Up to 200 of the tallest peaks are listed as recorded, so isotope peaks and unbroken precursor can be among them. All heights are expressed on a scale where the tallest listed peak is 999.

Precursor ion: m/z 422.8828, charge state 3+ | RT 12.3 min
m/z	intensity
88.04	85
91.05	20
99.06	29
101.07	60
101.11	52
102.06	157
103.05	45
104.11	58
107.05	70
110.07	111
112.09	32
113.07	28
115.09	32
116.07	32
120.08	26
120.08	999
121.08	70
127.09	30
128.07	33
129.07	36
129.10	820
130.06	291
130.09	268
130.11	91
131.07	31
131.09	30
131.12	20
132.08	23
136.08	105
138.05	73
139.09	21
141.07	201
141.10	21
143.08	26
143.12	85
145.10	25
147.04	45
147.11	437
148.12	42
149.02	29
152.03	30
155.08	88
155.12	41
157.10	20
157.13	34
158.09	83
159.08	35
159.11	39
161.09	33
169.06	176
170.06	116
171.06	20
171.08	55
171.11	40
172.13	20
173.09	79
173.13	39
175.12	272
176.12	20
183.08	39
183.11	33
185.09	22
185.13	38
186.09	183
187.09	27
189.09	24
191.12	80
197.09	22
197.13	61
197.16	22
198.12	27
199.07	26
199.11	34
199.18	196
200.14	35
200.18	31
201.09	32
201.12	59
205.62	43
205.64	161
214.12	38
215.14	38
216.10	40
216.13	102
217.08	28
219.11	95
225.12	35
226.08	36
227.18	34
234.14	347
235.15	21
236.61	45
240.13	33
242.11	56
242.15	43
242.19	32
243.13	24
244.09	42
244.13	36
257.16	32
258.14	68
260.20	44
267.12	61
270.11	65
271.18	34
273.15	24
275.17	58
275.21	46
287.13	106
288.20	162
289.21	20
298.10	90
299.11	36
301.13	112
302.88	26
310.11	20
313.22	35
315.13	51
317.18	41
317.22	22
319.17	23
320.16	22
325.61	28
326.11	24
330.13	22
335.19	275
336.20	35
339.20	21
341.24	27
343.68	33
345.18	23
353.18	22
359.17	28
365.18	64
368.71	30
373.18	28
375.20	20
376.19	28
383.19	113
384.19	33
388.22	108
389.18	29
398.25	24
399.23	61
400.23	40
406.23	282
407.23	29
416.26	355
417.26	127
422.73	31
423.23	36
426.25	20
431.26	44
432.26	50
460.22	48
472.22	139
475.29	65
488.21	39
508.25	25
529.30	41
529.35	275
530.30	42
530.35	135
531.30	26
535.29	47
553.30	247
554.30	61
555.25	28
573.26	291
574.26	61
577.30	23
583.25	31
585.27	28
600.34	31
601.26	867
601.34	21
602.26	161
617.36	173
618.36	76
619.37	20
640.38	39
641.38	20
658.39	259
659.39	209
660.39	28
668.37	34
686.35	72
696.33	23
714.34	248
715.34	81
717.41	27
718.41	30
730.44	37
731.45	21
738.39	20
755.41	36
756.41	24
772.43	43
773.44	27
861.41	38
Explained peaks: no assignments
Possible identities: not identified

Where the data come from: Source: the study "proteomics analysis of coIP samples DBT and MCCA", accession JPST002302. Sample: Mus musculus. Experimental condition: treatment: IgG control pull-down. The peptides result from digestion with trypsin. MS instrument: Q Exactive | fragmentation: HCD.